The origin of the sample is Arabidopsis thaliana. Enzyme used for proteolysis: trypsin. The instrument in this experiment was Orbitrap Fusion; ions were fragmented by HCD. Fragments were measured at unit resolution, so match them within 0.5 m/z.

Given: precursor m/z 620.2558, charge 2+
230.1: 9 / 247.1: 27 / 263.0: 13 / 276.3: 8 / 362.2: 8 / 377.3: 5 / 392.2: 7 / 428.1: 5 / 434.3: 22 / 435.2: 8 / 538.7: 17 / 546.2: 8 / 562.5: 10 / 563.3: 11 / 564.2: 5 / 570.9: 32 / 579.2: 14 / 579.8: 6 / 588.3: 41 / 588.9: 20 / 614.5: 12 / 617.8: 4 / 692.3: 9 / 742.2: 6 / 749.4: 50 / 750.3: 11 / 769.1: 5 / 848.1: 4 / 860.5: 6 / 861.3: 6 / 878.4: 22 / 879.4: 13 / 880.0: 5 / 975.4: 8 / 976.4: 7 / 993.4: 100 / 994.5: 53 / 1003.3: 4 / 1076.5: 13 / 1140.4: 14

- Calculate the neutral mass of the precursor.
  1238.497 Da. Working: subtract the proton mass 1.00728 from the m/z, then multiply by 2.

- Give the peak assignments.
  993.4 -> y9, 994.5 -> y9 isotope, 749.4 -> y7, 570.9 -> y10^2, 247.1 -> b2, 878.4 -> y8, 434.3 -> y4, 1140.4 -> y10, 879.4 -> y8 isotope, 563.3 -> y5, 750.3 -> y7 isotope, 230.1 -> b2-NH3, 692.3 -> y6, 362.2 -> b3, 276.3 -> y2, 435.2 -> y4 isotope, 975.4 -> y9-H2O, 860.5 -> y8-H2O, 377.3 -> y3, 564.2 -> y5 isotope

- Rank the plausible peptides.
  1) VM(ox)DEGEEGTEK [99%]

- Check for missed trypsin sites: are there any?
  No site was missed.